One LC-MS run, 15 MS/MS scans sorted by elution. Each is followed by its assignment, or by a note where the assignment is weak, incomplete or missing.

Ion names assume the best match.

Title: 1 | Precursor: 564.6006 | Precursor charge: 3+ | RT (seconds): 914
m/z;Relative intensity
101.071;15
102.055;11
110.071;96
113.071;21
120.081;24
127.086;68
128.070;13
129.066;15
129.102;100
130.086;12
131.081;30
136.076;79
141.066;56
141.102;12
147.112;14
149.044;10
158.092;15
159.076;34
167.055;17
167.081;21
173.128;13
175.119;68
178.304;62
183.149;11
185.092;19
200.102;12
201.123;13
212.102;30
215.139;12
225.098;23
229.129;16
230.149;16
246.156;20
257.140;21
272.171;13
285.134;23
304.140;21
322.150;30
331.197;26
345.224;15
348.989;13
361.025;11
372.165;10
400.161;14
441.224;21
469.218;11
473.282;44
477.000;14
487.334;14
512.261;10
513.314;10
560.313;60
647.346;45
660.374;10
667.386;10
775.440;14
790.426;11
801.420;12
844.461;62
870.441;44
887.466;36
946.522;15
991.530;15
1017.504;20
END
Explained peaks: no ion series assigned
Call: no confident match

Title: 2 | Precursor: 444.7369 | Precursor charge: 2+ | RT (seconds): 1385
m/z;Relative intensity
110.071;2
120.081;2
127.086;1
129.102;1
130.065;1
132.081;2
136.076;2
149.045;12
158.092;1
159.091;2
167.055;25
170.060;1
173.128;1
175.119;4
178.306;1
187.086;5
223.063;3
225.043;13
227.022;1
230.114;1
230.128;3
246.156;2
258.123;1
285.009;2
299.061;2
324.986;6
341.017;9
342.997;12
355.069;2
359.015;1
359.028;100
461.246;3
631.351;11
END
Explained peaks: {"y1 +R": 175.119, "y4 +TQG": 461.246, "y6 +GI": 631.351, "b2 +AW": 258.123, "y1-NH3": 158.092, "a2": 230.128, "immonium W": 159.091}
Call: AWGITQGR - uncertain

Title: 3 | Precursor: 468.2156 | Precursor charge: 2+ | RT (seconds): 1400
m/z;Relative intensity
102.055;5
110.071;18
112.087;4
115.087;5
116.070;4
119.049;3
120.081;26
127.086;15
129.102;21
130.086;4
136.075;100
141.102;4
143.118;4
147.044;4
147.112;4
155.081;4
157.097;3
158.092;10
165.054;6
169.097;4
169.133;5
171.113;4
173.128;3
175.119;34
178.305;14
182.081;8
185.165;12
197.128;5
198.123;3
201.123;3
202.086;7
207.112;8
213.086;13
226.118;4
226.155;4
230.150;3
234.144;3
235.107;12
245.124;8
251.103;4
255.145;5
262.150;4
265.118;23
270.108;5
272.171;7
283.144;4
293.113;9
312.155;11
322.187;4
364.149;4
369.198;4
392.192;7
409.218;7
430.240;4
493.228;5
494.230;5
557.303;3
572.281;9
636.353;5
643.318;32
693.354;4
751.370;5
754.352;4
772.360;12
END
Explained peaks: {"y1 +R": 175.119, "y2 +S": 262.150, "y3 +F": 409.218, "y4 +Y": 572.281, "y5 +A": 643.318, "y6 +E": 772.360, "b2 +YE": 293.113, "b3 +A": 364.149, "y1-NH3": 158.092, "y2-NH3": 245.124, "y3-NH3": 392.192, "y6-H2O": 754.352, "a2": 265.118, "internal AY-CO": 207.112, "internal AY": 235.107, "immonium E": 102.055, "immonium R-NH3": 112.087, "immonium F": 120.081, "immonium Y": 136.075}
Call: YEAYFSR - secure
Mods: none
Mass error: -2.0 ppm
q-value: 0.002
Source protein: Cytochrome c oxidase subunit 5A, mitochondrial (O3P69_002780, A0AAW0UPW0)
Protein's organism: Scylla paramamosain

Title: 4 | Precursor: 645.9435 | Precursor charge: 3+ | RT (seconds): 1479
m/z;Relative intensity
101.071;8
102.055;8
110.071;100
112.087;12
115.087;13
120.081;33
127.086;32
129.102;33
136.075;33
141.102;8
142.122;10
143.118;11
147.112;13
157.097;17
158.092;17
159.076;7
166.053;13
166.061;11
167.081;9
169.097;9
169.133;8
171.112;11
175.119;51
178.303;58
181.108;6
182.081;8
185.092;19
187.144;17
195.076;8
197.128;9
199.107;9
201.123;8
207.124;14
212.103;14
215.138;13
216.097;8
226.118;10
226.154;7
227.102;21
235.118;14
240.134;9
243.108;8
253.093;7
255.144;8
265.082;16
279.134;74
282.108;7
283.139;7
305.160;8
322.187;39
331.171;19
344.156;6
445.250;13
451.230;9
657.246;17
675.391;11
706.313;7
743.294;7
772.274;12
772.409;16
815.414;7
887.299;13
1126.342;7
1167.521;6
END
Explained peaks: no ion series assigned
Call: unknown

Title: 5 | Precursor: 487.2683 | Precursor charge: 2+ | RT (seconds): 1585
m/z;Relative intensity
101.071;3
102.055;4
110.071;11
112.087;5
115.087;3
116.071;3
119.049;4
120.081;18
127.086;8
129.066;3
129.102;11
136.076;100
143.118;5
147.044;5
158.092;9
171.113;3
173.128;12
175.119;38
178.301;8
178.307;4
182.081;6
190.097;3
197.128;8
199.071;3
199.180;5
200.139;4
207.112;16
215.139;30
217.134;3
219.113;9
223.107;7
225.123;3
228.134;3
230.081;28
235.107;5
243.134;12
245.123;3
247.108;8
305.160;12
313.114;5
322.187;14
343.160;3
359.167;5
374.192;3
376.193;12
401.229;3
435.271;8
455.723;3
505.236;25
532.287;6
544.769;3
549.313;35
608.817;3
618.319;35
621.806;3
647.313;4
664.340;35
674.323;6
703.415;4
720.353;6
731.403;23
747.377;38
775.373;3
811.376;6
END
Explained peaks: {"y1 +R": 175.119, "y3 +NS": 376.193, "y4 +E": 505.236, "y5 +L": 618.319, "y6 +L": 731.403, "b2 +EL": 243.134, "y1-NH3": 158.092, "y2-NH3": 245.123, "y3-NH3": 359.167, "b2-H2O": 225.123, "a1": 102.055, "a2": 215.139, "immonium R-NH3": 112.087}
Call: ELLLENSR - probable
Mods: none
Mass error: -2.0 ppm
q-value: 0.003

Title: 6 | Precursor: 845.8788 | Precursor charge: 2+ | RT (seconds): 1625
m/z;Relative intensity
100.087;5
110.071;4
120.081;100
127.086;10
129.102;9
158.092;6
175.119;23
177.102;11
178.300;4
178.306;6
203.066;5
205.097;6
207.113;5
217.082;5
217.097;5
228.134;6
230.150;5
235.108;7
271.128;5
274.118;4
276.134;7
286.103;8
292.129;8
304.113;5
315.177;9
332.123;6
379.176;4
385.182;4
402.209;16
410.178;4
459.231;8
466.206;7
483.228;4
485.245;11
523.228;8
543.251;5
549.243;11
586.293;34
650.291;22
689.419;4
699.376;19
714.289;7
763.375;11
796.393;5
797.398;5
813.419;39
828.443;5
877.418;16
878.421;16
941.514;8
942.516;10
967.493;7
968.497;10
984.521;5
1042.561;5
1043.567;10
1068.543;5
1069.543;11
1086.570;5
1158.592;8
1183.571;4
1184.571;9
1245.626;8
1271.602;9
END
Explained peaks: no ion series assigned
Call: no confident match

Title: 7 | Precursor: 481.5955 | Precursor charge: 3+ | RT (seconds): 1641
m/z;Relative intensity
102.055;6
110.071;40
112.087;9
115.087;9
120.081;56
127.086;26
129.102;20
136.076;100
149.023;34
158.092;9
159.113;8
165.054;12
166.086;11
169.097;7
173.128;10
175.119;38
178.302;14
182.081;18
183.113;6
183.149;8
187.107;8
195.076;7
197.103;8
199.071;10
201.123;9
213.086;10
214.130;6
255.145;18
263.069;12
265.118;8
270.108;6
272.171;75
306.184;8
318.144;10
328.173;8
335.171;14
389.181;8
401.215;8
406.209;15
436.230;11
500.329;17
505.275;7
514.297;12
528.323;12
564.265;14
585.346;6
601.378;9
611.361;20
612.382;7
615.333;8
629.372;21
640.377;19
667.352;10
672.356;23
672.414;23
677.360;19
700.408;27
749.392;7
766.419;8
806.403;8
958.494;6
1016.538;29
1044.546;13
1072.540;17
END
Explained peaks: {"y1 +R": 175.119, "y2 +P": 272.171, "y3 +E": 401.215, "y4 +I": 514.297, "y5 +Y": 677.360, "y6 +E": 806.403, "y8 +PL": 1016.538, "y10^2 +GR": 615.333, "y11^2 +N": 672.356, "b7": 766.419, "y1-NH3": 158.092, "y2-NH3": 255.145, "b7-NH3": 749.392, "internal NGR": 328.173, "immonium E": 102.055, "immonium R-NH3": 112.087, "immonium Y": 136.076}
Call: VNGRPLEYIEPR - secure
Mods: none
Mass error: -2.1 ppm
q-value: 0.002
Source protein: Small ribosomal subunit protein uS9 (O3P69_017658, A0AAW0U011)
Protein's organism: Scylla paramamosain

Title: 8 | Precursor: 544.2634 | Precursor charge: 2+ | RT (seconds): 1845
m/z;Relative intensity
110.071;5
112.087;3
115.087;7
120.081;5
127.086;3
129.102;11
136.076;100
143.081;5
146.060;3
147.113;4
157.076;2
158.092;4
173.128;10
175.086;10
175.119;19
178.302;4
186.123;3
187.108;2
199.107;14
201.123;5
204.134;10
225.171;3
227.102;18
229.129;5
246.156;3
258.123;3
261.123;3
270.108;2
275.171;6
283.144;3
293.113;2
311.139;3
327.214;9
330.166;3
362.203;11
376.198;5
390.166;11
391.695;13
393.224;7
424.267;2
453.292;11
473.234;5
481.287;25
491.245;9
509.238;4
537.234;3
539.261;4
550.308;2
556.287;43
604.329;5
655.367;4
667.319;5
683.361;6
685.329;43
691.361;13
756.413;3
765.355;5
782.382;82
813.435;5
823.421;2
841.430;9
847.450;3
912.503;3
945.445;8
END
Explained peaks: {"y1 +R": 175.119, "y2 +A": 246.156, "y3 +F": 393.224, "y4 +Y": 556.287, "y5 +E": 685.329, "y6 +P": 782.382, "y6^2": 391.695, "y7 +Y": 945.445, "b2 +AA": 143.081, "y1-NH3": 158.092, "y2-NH3": 229.129, "y3-NH3": 376.198, "y4-NH3": 539.261, "y5-H2O": 667.319, "y6-NH3": 765.355, "a2": 115.087, "internal PE-CO": 199.107, "internal PE": 227.102, "internal YP": 261.123, "internal YF-CO": 283.144, "internal EY": 293.113, "internal YF": 311.139, "internal YPE": 390.166, "internal PEYF": 537.234, "immonium R-NH3": 112.087, "immonium F": 120.081, "immonium Y": 136.076}
Call: AAYPEYFAR - secure
Mods: none
Mass error: -1.1 ppm
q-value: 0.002
Source protein: NADH dehydrogenase [ubiquinone] 1 beta subcomplex subunit 9 (O3P69_004004, A0AAW0UEG5)
Protein's organism: Scylla paramamosain

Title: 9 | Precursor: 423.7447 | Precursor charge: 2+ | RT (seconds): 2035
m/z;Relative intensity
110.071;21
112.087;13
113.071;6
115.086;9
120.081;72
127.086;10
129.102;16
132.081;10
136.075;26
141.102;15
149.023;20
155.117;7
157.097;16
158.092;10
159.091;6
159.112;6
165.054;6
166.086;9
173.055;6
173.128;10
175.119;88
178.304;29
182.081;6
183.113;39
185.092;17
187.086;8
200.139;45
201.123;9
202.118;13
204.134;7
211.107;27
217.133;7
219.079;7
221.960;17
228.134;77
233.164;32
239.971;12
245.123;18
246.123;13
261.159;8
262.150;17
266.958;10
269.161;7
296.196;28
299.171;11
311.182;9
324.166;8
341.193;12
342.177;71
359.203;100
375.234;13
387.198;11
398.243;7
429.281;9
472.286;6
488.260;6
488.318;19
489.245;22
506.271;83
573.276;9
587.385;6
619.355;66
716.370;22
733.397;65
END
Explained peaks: {"y1 +R": 175.119, "y2 +S": 262.150, "y3 +P": 359.203, "y4 +F": 506.271, "y5 +I": 619.355, "y6 +N": 733.397, "b2 +IN": 228.134, "y1-NH3": 158.092, "y2-NH3": 245.123, "y3-H2O": 341.193, "y3-NH3": 342.177, "y4-H2O": 488.260, "y4-NH3": 489.245, "y6-NH3": 716.370, "b2-NH3": 211.107, "a2": 200.139, "internal PS-CO": 157.097, "internal PS": 185.092, "internal IF-CO": 233.164, "internal IF": 261.159, "immonium R-NH3": 112.087, "immonium F": 120.081}
Call: INIFPSR - probable
Mods: none
Mass error: -1.3 ppm
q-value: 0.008
Source protein: V-type proton ATPase subunit D (O3P69_018729, A0AAW0SSM8)
Protein's organism: Scylla paramamosain

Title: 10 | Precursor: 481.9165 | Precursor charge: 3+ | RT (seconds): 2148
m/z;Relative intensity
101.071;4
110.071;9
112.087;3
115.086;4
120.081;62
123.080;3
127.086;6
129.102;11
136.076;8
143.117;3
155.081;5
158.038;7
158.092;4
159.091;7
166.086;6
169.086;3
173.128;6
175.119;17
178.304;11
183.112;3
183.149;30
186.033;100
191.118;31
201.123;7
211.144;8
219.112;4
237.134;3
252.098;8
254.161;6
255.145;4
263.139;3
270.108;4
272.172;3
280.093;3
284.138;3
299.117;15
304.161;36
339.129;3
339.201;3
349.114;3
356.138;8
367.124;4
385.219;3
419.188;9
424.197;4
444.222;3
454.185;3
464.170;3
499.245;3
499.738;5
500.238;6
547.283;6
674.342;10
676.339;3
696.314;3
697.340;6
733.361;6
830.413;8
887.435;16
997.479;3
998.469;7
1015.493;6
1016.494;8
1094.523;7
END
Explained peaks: {"y1 +R": 175.119, "y2 +E": 304.161, "y3 +D": 419.188, "y4 +K": 547.283, "y5 +W": 733.361, "y6 +P": 830.413, "y7 +G": 887.435, "y7^2": 444.222, "y8 +Q": 1015.493, "b2 +AF": 219.112, "y1-NH3": 158.092, "y8-H2O": 997.479, "y8-NH3": 998.469, "y8-H2O^2": 499.245, "y8-NH3^2": 499.738, "a2": 191.118, "internal PIQ": 339.201, "immonium Q": 101.071, "immonium R-NH3": 112.087, "immonium F": 120.081, "immonium W": 159.091, "y8-NH3^2 isotope": 500.238}
Call: AFPIQGPWKDER - secure
Mods: none
Mass error: -2.1 ppm
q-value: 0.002
Source protein: Complex I-B17 (O3P69_020593, A0AAW0TQR1)
Protein's organism: Scylla paramamosain

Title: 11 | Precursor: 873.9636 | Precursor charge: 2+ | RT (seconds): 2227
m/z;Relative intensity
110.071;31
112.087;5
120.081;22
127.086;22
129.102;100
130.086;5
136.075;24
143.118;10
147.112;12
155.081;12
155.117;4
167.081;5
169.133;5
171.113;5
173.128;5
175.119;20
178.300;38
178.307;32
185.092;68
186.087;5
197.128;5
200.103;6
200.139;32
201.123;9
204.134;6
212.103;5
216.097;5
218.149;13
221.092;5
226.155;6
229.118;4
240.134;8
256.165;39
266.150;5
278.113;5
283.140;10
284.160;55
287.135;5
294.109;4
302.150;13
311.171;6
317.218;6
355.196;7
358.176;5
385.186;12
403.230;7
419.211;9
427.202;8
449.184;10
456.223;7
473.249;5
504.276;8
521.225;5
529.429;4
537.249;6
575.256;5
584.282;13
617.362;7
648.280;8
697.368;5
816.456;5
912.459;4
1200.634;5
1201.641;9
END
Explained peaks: {"y1 +K": 147.112, "y2 +A": 218.149, "y4 +NA": 403.230, "y5 +T": 504.276, "y6 +L": 617.362, "y8 +AQ": 816.456, "b2 +[Acetyl]-AA": 185.092, "b3 +V": 284.160, "b4 +A": 355.196, "y1-H2O": 129.102, "y1-NH3": 130.086, "y2-H2O": 200.139, "y2-NH3": 201.123, "y12-CH4SO": 1200.634, "b2-H2O": 167.081, "b3-H2O": 266.150, "a3": 256.165, "internal TNA": 287.135, "internal PGF": 302.150, "internal PGFM[Oxidation]": 449.184, "internal PGFM[Oxidation]AQ": 648.280, "immonium F": 120.081}
Call: [Acetyl]-AAVAKPGFM[Oxidation]AQLTNAAK - probable
Mods: acetylation on the N-terminus and oxidation on M9
Mass error: -0.5 ppm
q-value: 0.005
Source protein: Cytochrome b-c1 complex subunit 7 (O3P69_011198, A0AAW0SWE5)
Protein's organism: Scylla paramamosain

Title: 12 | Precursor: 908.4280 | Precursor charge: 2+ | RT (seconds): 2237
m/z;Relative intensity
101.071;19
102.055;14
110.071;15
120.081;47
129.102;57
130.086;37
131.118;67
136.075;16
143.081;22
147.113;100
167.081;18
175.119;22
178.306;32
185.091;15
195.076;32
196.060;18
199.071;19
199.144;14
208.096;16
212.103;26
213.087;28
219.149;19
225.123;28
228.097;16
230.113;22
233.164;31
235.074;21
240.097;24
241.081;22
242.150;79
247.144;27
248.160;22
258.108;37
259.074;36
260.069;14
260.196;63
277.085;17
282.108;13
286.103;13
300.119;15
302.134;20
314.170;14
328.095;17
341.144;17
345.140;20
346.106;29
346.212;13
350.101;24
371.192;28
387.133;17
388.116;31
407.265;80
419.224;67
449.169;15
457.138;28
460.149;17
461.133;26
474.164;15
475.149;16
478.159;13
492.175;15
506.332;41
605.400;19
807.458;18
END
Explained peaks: {"y1 +K": 147.113, "y2 +L": 260.196, "y3 +F": 407.265, "y4 +V": 506.332, "y5 +V": 605.400, "y7 +SD": 807.458, "b2 +IQ": 242.150, "b3 +E": 371.192, "y1-H2O": 129.102, "y1-NH3": 130.086, "b2-NH3": 225.123, "internal SDV": 302.134, "internal DVV": 314.170, "internal SEQ": 345.140, "internal VVF": 346.212, "internal M[Oxidation]SD": 350.101, "internal M[Oxidation]SDV": 449.169, "internal QM[Oxidation]SD": 478.159, "internal QEM[Oxidation]S": 492.175, "immonium Q": 101.071, "immonium E": 102.055, "immonium F": 120.081}
Call: IQEM[Oxidation]SEQM[Oxidation]SDVVFLK - probable
Mods: oxidation on M4 and oxidation on M8
Mass error: -0.9 ppm
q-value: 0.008
Source protein: Thioredoxin (O3P69_016429, L7XAL0)
Protein's organism: Scylla paramamosain

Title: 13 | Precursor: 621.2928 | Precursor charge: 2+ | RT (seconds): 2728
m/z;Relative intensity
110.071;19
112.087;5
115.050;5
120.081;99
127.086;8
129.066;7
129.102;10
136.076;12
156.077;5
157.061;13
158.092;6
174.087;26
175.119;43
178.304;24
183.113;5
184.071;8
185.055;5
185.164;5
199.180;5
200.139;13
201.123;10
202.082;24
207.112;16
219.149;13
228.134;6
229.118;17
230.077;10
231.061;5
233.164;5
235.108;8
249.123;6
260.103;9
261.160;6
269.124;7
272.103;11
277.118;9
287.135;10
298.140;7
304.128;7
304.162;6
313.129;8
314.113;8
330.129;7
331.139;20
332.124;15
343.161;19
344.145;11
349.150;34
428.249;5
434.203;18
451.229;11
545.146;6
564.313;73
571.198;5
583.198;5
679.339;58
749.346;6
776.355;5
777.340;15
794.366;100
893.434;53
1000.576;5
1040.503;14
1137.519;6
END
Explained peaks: no ion series assigned
Call: no confident match

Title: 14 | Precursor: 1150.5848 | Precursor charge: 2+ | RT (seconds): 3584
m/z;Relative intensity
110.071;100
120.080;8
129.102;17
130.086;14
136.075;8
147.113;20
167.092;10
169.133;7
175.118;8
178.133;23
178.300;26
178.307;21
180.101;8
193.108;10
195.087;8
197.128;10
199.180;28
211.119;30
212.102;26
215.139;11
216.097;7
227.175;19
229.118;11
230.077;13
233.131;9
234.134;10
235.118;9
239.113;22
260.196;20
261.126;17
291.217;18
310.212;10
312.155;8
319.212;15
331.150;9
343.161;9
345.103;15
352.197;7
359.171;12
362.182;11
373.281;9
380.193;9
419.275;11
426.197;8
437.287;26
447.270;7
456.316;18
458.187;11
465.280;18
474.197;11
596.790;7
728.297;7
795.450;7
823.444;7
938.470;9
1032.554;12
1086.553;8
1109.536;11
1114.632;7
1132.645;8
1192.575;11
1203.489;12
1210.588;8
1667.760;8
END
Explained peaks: no ion series assigned
Call: no reliable match

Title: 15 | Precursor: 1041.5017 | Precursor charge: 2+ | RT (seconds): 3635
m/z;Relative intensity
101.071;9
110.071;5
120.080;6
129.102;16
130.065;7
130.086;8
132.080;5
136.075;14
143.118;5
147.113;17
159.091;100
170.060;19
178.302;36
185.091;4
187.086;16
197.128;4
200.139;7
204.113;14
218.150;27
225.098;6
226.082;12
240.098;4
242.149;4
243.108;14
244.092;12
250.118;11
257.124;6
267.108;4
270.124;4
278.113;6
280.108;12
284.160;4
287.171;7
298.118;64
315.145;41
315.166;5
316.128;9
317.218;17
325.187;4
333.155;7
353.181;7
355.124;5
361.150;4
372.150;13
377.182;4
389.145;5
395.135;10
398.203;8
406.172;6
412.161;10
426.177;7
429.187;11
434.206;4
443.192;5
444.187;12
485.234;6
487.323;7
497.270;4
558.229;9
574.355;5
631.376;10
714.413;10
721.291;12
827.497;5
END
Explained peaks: {"y1 +K": 147.113, "y2 +A": 218.150, "y3 +V": 317.218, "y5 +GL": 487.323, "y6 +S": 574.355, "y7 +G": 631.376, "b2 +[Acetyl]-SW": 316.128, "b3 +Q": 444.187, "b4 +N": 558.229, "b5 +Y": 721.291, "y1-H2O": 129.102, "y1-NH3": 130.086, "y2-H2O": 200.139, "y8-CH4SO": 714.413, "y9-CH4SO": 827.497, "b2-H2O": 298.118, "b3-H2O": 426.177, "internal QL": 242.149, "internal QN": 243.108, "internal DQ": 244.092, "internal NY-CO": 250.118, "internal QQ": 257.124, "internal NY": 278.113, "internal WQ": 315.145, "internal GSGL": 315.166, "internal DQQ": 372.150, "internal NYV": 377.182, "internal QNY": 406.172, "internal WQN": 429.187, "internal DQQL": 485.234, "immonium Q": 101.071, "immonium Y": 136.075, "immonium W": 159.091}
Call: [Acetyl]-SWQNYVDQQLM[Oxidation]GSGLVAK - secure
Mods: acetylation on the N-terminus and oxidation on M11
Mass error: +0.0 ppm
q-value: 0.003
Source protein: Profilin (O3P69_006593, A0AAW0U484)
Protein's organism: Scylla paramamosain

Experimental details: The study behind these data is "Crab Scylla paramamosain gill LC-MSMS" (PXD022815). Species sampled: Scylla paramamosain. Enzyme: trypsin. The fragmentation method was HCD, and the measurements were made on Orbitrap Fusion Lumos.